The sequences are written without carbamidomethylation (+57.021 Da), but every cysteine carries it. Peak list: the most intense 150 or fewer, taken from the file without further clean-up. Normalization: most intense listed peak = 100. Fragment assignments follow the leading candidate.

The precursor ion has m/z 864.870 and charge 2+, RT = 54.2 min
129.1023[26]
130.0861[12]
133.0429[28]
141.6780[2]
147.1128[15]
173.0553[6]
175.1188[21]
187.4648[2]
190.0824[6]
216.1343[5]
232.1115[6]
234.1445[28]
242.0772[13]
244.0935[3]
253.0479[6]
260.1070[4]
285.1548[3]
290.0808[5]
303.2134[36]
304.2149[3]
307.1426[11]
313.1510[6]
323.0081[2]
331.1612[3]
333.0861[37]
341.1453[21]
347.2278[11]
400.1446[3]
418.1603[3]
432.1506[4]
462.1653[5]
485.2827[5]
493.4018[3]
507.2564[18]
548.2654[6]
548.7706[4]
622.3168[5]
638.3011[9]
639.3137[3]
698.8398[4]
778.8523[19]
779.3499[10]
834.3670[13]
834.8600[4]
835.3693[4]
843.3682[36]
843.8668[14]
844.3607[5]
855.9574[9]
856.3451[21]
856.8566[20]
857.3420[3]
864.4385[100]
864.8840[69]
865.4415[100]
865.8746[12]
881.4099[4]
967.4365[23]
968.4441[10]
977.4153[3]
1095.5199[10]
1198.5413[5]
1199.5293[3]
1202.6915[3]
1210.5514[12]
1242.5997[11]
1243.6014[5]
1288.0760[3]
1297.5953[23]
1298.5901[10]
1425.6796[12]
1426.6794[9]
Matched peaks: 333.09 is b2, 234.14 is y2, 133.04 is Imm-C(cam), 129.10 is y1-18, 1297.60 is y11, 967.44 is y8, 856.35 is parent-17^2, 778.85 is y13^2, 507.26 is y4, 147.11 is y1, 130.09 is y1-17, 1210.55 is y10, 347.23 is y3, 779.35 is y13^2 13C, 1298.59 is y11 13C, 968.44 is y8 13C, 1095.52 is y9, 638.30 is y5, 232.11 is internal CV-28, 548.27 is y9^2, 173.06 is b1, 313.15 is internal SDK-18, 216.13 is y2-18, 462.17 is internal CVSD, 260.11 is internal CV, 698.84 is y12^2, 432.15 is b3, 548.77 is y9^2 13C, 331.16 is internal SDK
Match: [Carbamyl]-ECVSDKSNQMCLSK, 0.90
Elemental formula: C66H113N21O27S3; Neutral mass: 1727.725 Da; Stretches of unproven order: S7-Q9

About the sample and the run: The specimen is from Nematostella vectensis. The digestion used trypsin. Recorded with HCD fragmentation (instrument: Q Exactive).